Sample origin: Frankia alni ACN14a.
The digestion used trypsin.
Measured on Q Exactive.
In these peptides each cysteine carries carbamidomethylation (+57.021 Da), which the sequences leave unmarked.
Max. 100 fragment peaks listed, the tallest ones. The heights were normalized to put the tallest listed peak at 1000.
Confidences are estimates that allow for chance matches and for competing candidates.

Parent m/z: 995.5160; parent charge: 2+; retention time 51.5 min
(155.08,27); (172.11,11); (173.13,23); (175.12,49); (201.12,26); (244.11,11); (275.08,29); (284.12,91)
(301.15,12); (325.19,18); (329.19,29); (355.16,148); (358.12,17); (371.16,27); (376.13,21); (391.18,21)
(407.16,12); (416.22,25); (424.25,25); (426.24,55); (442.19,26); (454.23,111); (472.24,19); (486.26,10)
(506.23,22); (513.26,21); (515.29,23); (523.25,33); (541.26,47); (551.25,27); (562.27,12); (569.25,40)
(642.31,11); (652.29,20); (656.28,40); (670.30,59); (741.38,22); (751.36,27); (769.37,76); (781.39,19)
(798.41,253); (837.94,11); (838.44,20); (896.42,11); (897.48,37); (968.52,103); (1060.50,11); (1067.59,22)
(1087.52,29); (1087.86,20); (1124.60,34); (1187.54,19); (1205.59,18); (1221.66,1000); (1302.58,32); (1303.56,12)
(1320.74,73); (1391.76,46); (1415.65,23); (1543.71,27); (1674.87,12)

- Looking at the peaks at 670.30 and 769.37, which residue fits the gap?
  Delta = 99.07; match: valine (V) (residue mass 99.07).

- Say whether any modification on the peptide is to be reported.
  No, none.

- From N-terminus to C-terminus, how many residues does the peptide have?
  The peptide has 21 residues.

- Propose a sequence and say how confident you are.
  DISPGEAVPGVAVPGEVSPGR (prob. 98%)

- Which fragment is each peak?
  internal PG at 155.08, y1 at 175.12, a2 at 201.12, internal PGE at 284.12, internal AVPG at 325.19, y3 at 329.19, internal PGEA at 355.16, internal SPGE at 371.16, y4 at 416.22, internal PGVAV at 424.25, internal PGEAV at 454.23, y5 at 515.29, a7 at 642.31, b7-H2O at 652.29, b7 at 670.30, a8 at 741.38, b8-H2O at 751.36, b8 at 769.37, y8-NH3 at 781.39, y8 at 798.41, y18++ at 837.94, y18++ isotope at 838.44, y9 at 897.48, y10 at 968.52, y11 at 1067.59, y12 at 1124.60, y13 at 1221.66, y14 at 1320.74, y15 at 1391.76, y18 at 1674.87

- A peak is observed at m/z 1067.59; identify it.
  The annotation at m/z 1067.59 is y11, which stands for the last 11 residues (VAVPGEVSPGR), charge 1+.